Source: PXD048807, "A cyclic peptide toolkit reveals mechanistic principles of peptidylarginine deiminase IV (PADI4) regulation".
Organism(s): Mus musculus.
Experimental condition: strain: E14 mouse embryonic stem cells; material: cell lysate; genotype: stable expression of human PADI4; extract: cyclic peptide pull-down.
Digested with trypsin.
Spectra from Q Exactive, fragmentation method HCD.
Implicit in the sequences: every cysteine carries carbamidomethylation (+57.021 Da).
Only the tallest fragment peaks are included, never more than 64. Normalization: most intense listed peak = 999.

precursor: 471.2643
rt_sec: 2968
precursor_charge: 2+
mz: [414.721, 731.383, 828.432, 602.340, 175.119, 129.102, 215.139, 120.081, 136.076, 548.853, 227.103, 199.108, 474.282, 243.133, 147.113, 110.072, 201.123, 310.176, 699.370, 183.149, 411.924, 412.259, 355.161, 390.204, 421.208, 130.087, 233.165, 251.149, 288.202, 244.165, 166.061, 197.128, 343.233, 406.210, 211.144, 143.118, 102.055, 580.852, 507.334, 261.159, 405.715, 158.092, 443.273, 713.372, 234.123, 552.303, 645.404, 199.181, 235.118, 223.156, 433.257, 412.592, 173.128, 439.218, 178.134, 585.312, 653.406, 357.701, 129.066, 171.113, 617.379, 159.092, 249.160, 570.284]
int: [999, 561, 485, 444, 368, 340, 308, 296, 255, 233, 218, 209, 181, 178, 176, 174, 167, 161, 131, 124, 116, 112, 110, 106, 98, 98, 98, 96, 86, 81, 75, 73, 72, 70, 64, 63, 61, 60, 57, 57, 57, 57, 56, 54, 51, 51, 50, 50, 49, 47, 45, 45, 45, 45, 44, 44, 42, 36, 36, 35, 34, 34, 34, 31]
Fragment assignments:
y(1) +R: 175.119
y(2) +L: 288.202
y(3) +W: 474.282
y(4) +Q: 602.340
y(5) +E: 731.383
y(6) +P: 828.432
y(6)(2+): 414.721
b(2) +LP: 211.144
y(1)-NH3: 158.092
y(4)-NH3: 585.312
y(5)-H2O: 713.372
y(6)-H2O(2+): 405.715
y(6)-NH3(2+): 406.210
a(2): 183.149
int. PE-CO: 199.108
int. PE: 227.103
int. PEQ: 355.161
imm(E): 102.055
imm(W): 159.092
Best candidate: LPEQWLR
Estimated probability: 99%
Other possibilities: -
Elemental formula: C44H68N12O11
Cleavages seen: 6 of 6
From protein: tRNA (32-2'-O)-methyltransferase regulator THADA (Thada, A8C756)
Position in protein: 1125-1131
Taxon: Mus musculus